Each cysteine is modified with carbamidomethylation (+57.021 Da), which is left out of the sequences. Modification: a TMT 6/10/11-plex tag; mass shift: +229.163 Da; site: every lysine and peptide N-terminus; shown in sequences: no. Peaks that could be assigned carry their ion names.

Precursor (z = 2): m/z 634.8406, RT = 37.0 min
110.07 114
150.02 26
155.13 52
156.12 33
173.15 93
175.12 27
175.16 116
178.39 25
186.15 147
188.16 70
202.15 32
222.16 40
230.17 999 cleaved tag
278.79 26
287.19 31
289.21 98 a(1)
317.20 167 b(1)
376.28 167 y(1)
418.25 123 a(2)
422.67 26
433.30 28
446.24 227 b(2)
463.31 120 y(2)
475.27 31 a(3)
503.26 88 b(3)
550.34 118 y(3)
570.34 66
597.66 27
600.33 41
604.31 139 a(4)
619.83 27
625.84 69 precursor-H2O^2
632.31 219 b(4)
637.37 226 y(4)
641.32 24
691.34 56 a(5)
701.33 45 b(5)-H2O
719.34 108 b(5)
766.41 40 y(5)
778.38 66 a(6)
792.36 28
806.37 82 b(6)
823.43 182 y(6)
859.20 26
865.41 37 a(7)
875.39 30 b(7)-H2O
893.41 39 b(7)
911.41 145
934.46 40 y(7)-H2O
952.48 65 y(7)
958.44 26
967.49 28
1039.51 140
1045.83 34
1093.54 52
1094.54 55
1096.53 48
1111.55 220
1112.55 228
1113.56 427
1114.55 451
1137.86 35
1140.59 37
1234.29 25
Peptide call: SEGESSSK
Reliability: 99%
Modifications: only the fixed ones
Calculated mass: 1267.6662 Da
Precursor mass error: +0.4 ppm
Backbone bonds with an ion: 7 of 7
Protein's organism: Homo sapiens
Measured neutral mass: 1267.667 Da
Residues the ladder does not order: none

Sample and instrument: The sample derives from Homo sapiens. The sample: strain: KKU-055; material: biliary tract cancer cells; extract: whole proteome. Proteolysis was carried out with trypsin. The mass spectrometer was Q Exactive.